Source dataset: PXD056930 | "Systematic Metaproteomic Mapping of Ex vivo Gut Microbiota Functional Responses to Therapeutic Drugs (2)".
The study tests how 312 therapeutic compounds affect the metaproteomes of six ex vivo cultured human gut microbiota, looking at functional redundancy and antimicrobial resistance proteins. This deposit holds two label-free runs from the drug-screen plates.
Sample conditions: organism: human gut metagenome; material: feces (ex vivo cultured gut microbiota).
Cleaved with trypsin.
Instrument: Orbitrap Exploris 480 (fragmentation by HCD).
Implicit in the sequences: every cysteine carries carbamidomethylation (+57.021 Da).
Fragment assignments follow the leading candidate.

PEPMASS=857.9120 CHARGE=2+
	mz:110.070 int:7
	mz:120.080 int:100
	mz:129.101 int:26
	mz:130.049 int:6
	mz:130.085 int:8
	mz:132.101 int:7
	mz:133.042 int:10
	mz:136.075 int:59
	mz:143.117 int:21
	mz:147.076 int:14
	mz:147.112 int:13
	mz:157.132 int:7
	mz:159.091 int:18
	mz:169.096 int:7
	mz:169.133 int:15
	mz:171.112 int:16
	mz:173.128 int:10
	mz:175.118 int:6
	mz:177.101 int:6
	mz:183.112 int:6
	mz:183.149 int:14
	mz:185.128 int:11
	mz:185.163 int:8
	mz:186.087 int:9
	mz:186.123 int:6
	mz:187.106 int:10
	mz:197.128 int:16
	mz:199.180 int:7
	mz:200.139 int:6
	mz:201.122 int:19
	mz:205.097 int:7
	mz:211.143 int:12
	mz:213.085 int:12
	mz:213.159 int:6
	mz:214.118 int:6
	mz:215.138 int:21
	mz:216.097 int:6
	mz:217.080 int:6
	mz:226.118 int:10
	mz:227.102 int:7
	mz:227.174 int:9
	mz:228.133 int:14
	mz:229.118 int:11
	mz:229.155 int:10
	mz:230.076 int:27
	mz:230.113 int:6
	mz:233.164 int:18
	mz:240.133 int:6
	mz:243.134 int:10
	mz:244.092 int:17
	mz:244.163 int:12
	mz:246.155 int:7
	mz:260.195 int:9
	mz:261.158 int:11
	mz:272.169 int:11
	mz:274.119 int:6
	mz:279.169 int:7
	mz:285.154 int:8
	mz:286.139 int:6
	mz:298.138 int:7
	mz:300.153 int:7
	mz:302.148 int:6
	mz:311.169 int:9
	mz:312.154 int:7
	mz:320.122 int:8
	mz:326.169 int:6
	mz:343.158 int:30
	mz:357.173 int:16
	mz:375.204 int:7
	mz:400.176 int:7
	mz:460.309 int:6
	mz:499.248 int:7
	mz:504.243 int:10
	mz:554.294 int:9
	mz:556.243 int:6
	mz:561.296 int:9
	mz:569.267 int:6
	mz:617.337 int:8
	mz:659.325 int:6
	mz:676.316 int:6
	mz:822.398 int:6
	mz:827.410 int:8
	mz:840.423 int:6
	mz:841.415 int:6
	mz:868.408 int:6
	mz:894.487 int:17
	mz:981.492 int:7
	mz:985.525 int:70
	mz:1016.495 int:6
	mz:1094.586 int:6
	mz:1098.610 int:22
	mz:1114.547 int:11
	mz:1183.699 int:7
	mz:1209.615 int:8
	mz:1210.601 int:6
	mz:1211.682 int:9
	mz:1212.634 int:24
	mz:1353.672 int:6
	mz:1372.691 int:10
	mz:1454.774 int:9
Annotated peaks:
- y1, 147.112
- y2, 260.195
- y4, 554.294
- y8, 1016.495
- y10, 1212.634
- y11, 1372.691
- b2, 230.076
- b3, 343.158
- y1-H2O, 129.101
- y1-NH3, 130.085
- Imm-C(cam), 133.042
- Imm-Y, 136.075
Suggested sequence: NDLCPVDYLAYMLK (prob. 0.85)
Formula: C77H119N17O23S2
Explained intensity: 19%
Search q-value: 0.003
Observed mass: 1713.809 Da
Peptide ends: one end was not made by the enzyme
Residues whose order the peaks leave open: N1-D2, P5-V6, D7-A10, Y11-M12